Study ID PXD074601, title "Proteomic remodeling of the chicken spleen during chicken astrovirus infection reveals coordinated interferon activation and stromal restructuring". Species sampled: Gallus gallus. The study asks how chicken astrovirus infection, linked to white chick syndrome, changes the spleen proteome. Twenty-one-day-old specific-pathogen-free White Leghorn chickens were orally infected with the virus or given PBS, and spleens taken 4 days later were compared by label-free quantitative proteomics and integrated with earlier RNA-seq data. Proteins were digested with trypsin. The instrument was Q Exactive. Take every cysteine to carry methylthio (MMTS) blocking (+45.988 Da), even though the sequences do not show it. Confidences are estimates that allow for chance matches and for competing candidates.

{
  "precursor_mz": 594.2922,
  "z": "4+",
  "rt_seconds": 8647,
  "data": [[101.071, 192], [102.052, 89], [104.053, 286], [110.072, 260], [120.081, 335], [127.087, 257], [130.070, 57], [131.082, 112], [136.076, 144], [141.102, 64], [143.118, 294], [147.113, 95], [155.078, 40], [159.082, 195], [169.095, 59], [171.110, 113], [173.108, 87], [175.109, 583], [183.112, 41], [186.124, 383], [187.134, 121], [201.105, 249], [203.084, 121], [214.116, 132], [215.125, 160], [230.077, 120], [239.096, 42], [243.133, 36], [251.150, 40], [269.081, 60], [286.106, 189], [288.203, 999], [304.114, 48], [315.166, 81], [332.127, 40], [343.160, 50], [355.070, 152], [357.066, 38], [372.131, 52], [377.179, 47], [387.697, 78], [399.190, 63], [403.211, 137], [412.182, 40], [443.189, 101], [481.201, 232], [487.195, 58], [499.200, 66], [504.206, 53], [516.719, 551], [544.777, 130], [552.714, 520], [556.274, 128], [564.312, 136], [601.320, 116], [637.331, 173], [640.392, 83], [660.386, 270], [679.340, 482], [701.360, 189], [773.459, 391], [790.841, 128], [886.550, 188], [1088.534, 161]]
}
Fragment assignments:
288.203 y2
637.331 y5
387.697 y6++
544.777 y9++
601.320 y10++
701.360 y12++
214.116 b2
443.189 b4
556.274 b5
186.124 a2
315.166 internal NLS
332.127 internal MAE
343.160 internal DNL
487.195 internal HAYN[+0.9840]
101.071 immonium Q
104.053 immonium M
110.072 immonium H
136.076 immonium Y
Candidate: NVDNLSQAMAELSNLHAYN[+0.9840]LR - 90%
Modifications: deamidation on N19
Precursor mass error: +0.6 ppm
Matched intensity: 32%
Bonds covered: 9 of 20
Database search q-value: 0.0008
Order taken from the database: N1-V2, D3-N4, S6-M9, A10-E11, S13-L15, A17-N19, L20-R21